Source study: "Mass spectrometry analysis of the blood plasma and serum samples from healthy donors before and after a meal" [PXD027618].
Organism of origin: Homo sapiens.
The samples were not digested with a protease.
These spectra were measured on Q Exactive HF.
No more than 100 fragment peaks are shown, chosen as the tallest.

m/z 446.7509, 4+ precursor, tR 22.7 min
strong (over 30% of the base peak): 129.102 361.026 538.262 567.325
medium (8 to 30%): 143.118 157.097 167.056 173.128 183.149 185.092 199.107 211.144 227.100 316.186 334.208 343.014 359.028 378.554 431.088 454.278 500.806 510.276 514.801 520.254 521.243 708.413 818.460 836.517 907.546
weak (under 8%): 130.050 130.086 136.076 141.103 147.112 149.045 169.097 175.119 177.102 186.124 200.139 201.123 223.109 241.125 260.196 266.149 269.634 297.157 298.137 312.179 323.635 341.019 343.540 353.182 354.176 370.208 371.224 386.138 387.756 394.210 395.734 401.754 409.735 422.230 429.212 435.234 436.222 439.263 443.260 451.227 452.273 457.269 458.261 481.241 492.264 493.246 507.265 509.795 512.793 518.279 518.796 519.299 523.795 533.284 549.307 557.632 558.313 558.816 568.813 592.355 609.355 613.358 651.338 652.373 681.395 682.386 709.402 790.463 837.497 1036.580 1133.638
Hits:
1) SPPAQGIPEAKVRHPLS | high
Matched intensity: 39%
Bond coverage: 11 of 16
Precursor neutral mass: 1782.974 Da
Peaks accounted for: 157.097 = a2, 185.092 = b2, 201.123 = y2-18, 266.149 = PPA internal, 297.157 = PAQ internal, 298.137 = PEA internal, 316.186 = y3, 353.182 = b4, 354.176 = PAQG internal, 370.208 = AQGI internal, 378.554 = y10^3, 394.210 = PPAQ internal, 435.234 = y4-18, 451.227 = PPAQG internal, 454.278 = y8^2, 481.241 = b5, 509.795 = y9-18^2, 518.796 = y9^2, 519.299 = y9^2 iso1, 520.254 = b6-18, 521.243 = b6-17, 538.262 = b6, 558.313 = y10-18^2, 558.816 = y10-17^2, 567.325 = y10^2, 609.355 = y5, 651.338 = b7, 652.373 = y12^2, 708.413 = y6, 836.517 = y7, 907.546 = y8, 1036.580 = y9, 1133.638 = y10